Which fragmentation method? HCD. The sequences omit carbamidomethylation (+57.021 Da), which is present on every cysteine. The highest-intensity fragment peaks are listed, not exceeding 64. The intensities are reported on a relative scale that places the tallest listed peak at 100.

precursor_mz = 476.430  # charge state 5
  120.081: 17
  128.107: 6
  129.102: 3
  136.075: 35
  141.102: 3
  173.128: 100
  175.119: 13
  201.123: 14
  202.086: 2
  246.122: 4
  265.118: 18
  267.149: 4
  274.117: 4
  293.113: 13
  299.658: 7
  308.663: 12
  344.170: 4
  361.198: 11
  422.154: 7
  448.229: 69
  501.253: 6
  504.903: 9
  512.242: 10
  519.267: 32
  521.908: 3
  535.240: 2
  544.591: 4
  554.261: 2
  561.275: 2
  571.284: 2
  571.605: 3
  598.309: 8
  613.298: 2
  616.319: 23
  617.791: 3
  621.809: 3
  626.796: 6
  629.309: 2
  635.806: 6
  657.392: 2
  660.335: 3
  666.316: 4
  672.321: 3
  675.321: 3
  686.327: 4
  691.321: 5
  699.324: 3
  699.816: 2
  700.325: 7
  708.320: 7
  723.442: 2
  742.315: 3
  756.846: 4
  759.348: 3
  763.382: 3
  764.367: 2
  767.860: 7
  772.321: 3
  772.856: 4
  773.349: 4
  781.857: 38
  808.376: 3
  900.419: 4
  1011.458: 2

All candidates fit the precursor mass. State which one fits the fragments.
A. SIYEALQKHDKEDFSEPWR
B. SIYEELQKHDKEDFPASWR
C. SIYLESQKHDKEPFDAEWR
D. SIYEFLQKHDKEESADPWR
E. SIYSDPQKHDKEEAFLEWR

B: SIYEELQKHDKEDFPASWR. b and y ions that find a matching peak: 6 for A, 12 for B, 7 for C, 6 for D and 5 for E.

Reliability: 90%
Explained peaks:
immonium F 120.081
immonium Y 136.075
a2 173.128
y1 175.119
b2 201.123
int. SW-CO 246.122
int. YE-CO 265.118
int. SW 274.117
int. YE 293.113
y5-H2O++ 299.658
y5++ 308.663
y2-NH3 344.170
y2 361.198
int. YEE 422.154
y3 448.229
y4-H2O 501.253
y4 519.267
int. IYEE 535.240
y5-H2O 598.309
b10-H2O++ 613.298
y5 616.319
y15+++ 629.309
y16+++ 672.321
y6 763.382
y18+++ 764.367
b13++ 808.376